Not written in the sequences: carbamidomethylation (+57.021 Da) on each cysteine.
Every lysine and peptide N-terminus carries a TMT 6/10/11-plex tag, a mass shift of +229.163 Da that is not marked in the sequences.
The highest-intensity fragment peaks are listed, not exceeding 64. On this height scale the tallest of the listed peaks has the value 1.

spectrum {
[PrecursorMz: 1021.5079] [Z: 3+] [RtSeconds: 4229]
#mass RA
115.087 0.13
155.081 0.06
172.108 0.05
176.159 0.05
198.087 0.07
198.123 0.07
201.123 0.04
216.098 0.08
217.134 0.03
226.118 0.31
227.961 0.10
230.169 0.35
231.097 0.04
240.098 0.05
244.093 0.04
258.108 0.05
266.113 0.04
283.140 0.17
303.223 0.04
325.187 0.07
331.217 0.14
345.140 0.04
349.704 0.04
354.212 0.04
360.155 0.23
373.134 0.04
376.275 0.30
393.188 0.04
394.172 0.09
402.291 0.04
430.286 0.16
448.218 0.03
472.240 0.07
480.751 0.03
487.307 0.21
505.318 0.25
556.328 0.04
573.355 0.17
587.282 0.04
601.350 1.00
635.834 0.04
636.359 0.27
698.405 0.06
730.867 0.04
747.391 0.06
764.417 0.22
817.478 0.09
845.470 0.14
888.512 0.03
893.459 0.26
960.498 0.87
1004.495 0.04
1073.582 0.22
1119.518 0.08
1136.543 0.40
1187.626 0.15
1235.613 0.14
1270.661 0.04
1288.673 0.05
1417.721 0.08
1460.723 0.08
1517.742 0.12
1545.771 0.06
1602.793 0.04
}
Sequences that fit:
#1 TVGNPFDLNTEQGPQVNEEQMEK (0.99)
Formula: C125[13C]8H210N32[15N]2O46S
Calculated monoisotopic mass: 3061.5068 Da
Explained intensity: 89%
Bonds covered: 20 of 22
Residues the ladder does not order: P14-Q15, N17-E18
Fragment annotation: 601.35 b4+ | 960.50 b7+ | 1136.54 y7+ | 230.17 whole tag | 226.12 internal-PQ | 376.28 y1+ | 636.36 y3+ | 893.46 y5+ | 505.32 y2+ | 360.16 internal-PFD | 764.42 y4+ | 1073.58 b8+ | 487.31 b3+ | 573.36 a4+ | 283.14 internal-QGP | 430.29 b2+ | 1187.63 b9+ | 845.47 b6+ | 331.22 b1+ | 1235.61 y8+ | 1517.74 y11+ | 817.48 a6+ | 1119.52 y7-NH3+ | 216.10 internal-NT | 1417.72 b11+ | 1460.72 y10+ | 325.19 internal-PQV | 198.09 internal-NT-H2O | 198.12 internal-PQ-CO | 747.39 y4-NH3+ | 155.08 internal-GP | 698.41 b5+ | 1545.77 b12+ | 1288.67 b10+ | 258.11 internal-EQ | 240.10 internal-EQ-H2O | 1004.50 y6-H2O+ | 1270.66 b10-H2O+ | 244.09 internal-NE | 402.29 a2+ | 1602.79 b13+ | 587.28 internal-PFDLN | 345.14 internal-NTE | 303.22 a1+ | 730.87 y10++ | 373.13 internal-NEE | 231.10 internal-TE

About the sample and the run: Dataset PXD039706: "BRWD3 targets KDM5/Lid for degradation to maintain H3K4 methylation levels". The biological source of the sample is Drosophila melanogaster. Sample conditions: material: embryos; time: 18-24 h after egg laying; extract: anti-HA immunoprecipitation; mixed conditions: BRWD3-HA IP and Oregon-R control IP, 3 replicates each. The proteins had been digested by trypsin. Instrument: Orbitrap Fusion (fragmentation by HCD).